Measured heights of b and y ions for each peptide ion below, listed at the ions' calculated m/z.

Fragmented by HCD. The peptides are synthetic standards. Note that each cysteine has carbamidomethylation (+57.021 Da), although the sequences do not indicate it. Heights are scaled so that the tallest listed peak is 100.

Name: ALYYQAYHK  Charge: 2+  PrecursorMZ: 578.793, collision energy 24
[147.113,9] "y1+"
[185.128,34] "b2+"
[284.172,10] "y2+"
[348.192,21] "b3+"
[405.201,4] "y6++"
[447.235,8] "y3+"
[486.732,100] "y7++"
[511.255,4] "b4+"
[518.272,16] "y4+"
[543.274,21] "y8++"
[639.314,2] "b5+"
[646.331,25] "y5+"
[710.351,3] "b6+"
[809.394,56] "y6+"
[873.414,2] "b7+"
[972.457,67] "y7+"
[1010.473,6] "b8+"

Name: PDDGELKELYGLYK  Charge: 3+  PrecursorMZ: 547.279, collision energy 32
[147.113,100] "y1+"
[213.087,43] "b2+"
[310.176,72] "y2+"
[328.114,38] "b3+"
[385.135,9] "b4+"
[423.260,9] "y3+"
[442.703,26] "b8++"
[480.282,48] "y4+"
[499.245,7] "b9++"
[507.287,22] "y8++"
[514.178,58] "b5+"
[563.829,23] "y9++"
[627.262,27] "b6+"
[643.345,60] "y5+"
[656.861,30] "y11++"
[714.374,55] "y12++"
[755.357,6] "b7+"
[756.429,48] "y6+"
[771.888,97] "y13++"
[885.472,74] "y7+"
[997.484,7] "b9+"
[1013.567,22] "y8+"
[1217.568,11] "b11+"

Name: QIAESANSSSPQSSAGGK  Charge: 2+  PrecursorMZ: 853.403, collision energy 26
[242.150,32] "b2+"
[261.156,58] "y3+"
[313.187,36] "b3+"
[332.193,9] "y4+"
[419.225,10] "y5+"
[442.230,11] "b4+"
[506.257,16] "y6+"
[600.299,10] "b6+"
[731.368,100] "y8+"
[732.832,36] "y16++"
[789.374,9] "y17++"
[801.374,10] "b8+"
[818.400,55] "y9+"
[905.432,47] "y10+"
[975.438,9] "b10+"
[992.464,35] "y11+"
[1106.507,68] "y12+"
[1177.544,39] "y13+"
[1264.576,60] "y14+"
[1393.619,37] "y15+"
[1464.656,47] "y16+"

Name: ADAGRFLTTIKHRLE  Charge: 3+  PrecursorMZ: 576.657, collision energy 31
[148.060,21] "y1+"
[187.071,11] "b2+"
[277.656,26] "y4++"
[341.703,26] "y5++"
[398.245,16] "y6++"
[417.246,11] "y3+"
[448.769,16] "y7++"
[467.243,5] "b9++"
[554.305,100] "y4+"
[682.399,58] "y5+"
[731.383,11] "b7+"
[771.449,21] "y13++"
[795.484,16] "y6+"
[828.963,16] "y14++"
[832.431,5] "b8+"
[896.531,5] "y7+"
[933.479,26] "b9+"
[1046.563,21] "b10+"

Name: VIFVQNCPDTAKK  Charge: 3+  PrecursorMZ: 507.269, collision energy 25
[147.113,7] "y1+"
[213.160,20] "b2+"
[360.228,2] "b3+"
[447.293,2] "y4+"
[531.256,10] "y9++"
[580.790,12] "y10++"
[654.324,100] "y11++"
[659.372,9] "y6+"
[687.348,4] "b12++"
[710.866,16] "y12++"
[819.403,2] "y7+"
[933.446,4] "y8+"
[1061.504,3] "y9+"
[1160.573,1] "y10+"

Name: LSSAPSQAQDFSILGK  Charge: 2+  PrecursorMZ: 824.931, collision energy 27
[147.113,2] "y1+"
[201.123,6] "b2+"
[204.134,14] "y2+"
[288.155,7] "b3+"
[317.218,13] "y3+"
[359.193,6] "b4+"
[430.302,3] "y4+"
[517.334,5] "y5+"
[553.796,1] "y10++"
[597.312,1] "y11++"
[645.838,100] "y12++"
[664.403,6] "y6+"
[671.336,2] "b7+"
[681.357,16] "y13++"
[724.873,3] "y14++"
[742.373,1] "b8+"
[768.389,3] "y15++"
[779.430,7] "y7+"
[907.488,10] "y8+"
[978.525,19] "y9+"
[1106.584,5] "y10+"
[1193.616,11] "y11+"
[1290.669,67] "y12+"
[1332.643,1] "b13+"
[1361.706,3] "y13+"
[1448.738,3] "y14+"

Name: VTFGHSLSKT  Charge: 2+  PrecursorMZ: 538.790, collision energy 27
[120.066,19] "y1+"
[201.123,69] "b2+"
[248.160,17] "y2+"
[335.193,17] "y3+"
[336.687,9] "y6++"
[365.198,8] "y7++"
[405.213,5] "b4+"
[415.214,2] "b8++"
[438.732,96] "y8++"
[448.277,6] "y4+"
[479.261,44] "b9++"
[489.256,100] "y9++"
[535.309,25] "y5+"
[542.272,25] "b5+"
[629.304,23] "b6+"
[672.367,18] "y6+"
[729.389,44] "y7+"
[742.388,21] "b7+"
[829.420,42] "b8+"
[876.457,91] "y8+"
[957.515,10] "b9+"
[977.505,27] "y9+"

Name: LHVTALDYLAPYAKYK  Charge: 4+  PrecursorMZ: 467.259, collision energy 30
[147.113,8] "y1+"
[251.150,30] "b2+"
[310.176,7] "y2+"
[336.689,2] "y5++"
[350.219,19] "b3+"
[385.216,100] "y6++"
[420.734,39] "y7++"
[438.271,6] "y3+"
[451.266,9] "b4+"
[477.276,11] "y8++"
[509.308,16] "y4+"
[522.303,61] "b5+"
[558.808,7] "y9++"
[616.322,11] "y10++"
[635.388,17] "b6+"
[672.372,24] "y5+"
[672.864,2] "y11++"
[750.414,27] "b7+"
[769.424,75] "y6+"
[840.461,31] "y7+"
[913.478,6] "b8+"
[953.545,9] "y8+"

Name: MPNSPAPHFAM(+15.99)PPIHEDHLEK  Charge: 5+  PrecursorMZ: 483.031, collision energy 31
[147.113,52] "y1+"
[229.101,9] "b2+"
[263.653,4] "y4++"
[276.155,24] "y2+"
[321.166,3] "y5++"
[343.143,3] "b3+"
[389.239,21] "y3+"
[405.544,13] "y10+++"
[416.692,9] "b8++"
[430.175,10] "b4+"
[454.217,49] "y7++"
[490.226,13] "b9++"
[510.759,4] "y8++"
[525.745,23] "b10++"
[526.298,26] "y4+"
[559.285,26] "y9++"
[572.944,45] "y14+++"
[598.265,10] "b6+"
[605.294,63] "y15+++"
[607.812,100] "y10++"
[628.974,11] "y16+++"
[641.325,14] "y5+"
[661.324,33] "y17+++"
[681.330,17] "y11++"
[690.335,21] "y18+++"
[716.848,18] "y12++"
[728.349,14] "y19+++"
[770.368,25] "y6+"
[790.382,27] "y13++"
[858.912,14] "y14++"
[907.427,48] "y7+"
[1068.493,4] "b19++"
[1117.564,12] "y9+"
[1214.616,24] "y10+"

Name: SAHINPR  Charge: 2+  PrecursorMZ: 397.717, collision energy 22
[159.076,3] "b2+"
[272.172,4] "y2+"
[296.135,16] "b3+"
[318.682,100] "y5++"
[354.201,9] "y6++"
[386.215,13] "y3+"
[409.219,4] "b4+"
[499.299,27] "y4+"
[523.262,2] "b5+"
[636.358,9] "y5+"

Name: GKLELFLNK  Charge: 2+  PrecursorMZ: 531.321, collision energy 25
[147.113,14] "y1+"
[186.124,100] "b2+"
[261.156,23] "y2+"
[299.208,25] "b3+"
[374.240,14] "y3+"
[428.250,14] "b4+"
[438.763,2] "y7++"
[502.811,11] "y8++"
[521.308,23] "y4+"
[541.334,12] "b5+"
[634.392,23] "y5+"
[688.403,7] "b6+"
[763.435,38] "y6+"
[801.487,9] "b7+"
[876.519,78] "y7+"
[915.530,5] "b8+"